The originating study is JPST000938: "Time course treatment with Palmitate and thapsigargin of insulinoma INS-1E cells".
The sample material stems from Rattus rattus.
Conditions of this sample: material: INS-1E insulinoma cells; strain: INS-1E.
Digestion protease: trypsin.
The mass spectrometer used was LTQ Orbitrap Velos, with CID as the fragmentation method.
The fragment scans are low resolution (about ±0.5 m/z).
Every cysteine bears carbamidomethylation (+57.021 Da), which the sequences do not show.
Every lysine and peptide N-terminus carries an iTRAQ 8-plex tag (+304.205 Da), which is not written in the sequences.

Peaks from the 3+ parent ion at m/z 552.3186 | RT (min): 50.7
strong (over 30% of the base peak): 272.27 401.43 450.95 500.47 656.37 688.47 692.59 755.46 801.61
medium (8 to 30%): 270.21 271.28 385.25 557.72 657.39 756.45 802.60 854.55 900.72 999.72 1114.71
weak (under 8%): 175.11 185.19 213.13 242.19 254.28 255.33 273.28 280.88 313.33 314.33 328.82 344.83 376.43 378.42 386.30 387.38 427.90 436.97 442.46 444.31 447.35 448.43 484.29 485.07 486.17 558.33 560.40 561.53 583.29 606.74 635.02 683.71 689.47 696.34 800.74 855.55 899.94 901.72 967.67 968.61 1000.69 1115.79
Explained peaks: 175.11 -> y1 +R | 272.27 -> y2 +P | 387.38 -> y3 +D | 444.31 -> y4 +G | 656.37 -> y6 +DP | 328.82 -> y6²⁺ | 755.46 -> y7 +V | 378.42 -> y7²⁺ | 854.55 -> y8 +V | 427.90 -> y8²⁺ | 967.67 -> y9 +L | 484.29 -> y9²⁺ | 376.43 -> b1 +A | 447.35 -> b2 +A | 560.40 -> b3 +L | 688.47 -> b4 +Q | 801.61 -> b5 +L | 401.43 -> b5²⁺ | 900.72 -> b6 +V | 450.95 -> b6²⁺ | 999.72 -> b7 +V | 500.47 -> b7²⁺ | 1114.71 -> b8 +D | 557.72 -> b8²⁺ | 635.02 -> b10²⁺ +PG | 692.59 -> b11²⁺ +D | 448.43 -> b2 isotope | 561.53 -> b3 isotope | 657.39 -> y6 isotope | 689.47 -> b4 isotope | 756.45 -> y7 isotope | 802.60 -> b5 isotope | 855.55 -> y8 isotope | 901.72 -> b6 isotope | 968.61 -> y9 isotope | 1000.69 -> b7 isotope | 1115.79 -> b8 isotope
Ranking: {"AALQLVVDPGDPR": "99%"}
Monoisotopic mass: 1653.9357 Da | Error: -1.0 ppm | Backbone bonds with an ion: 12 of 12 | Measured neutral mass: 1653.934 Da | Order not fixed by the main ion series: none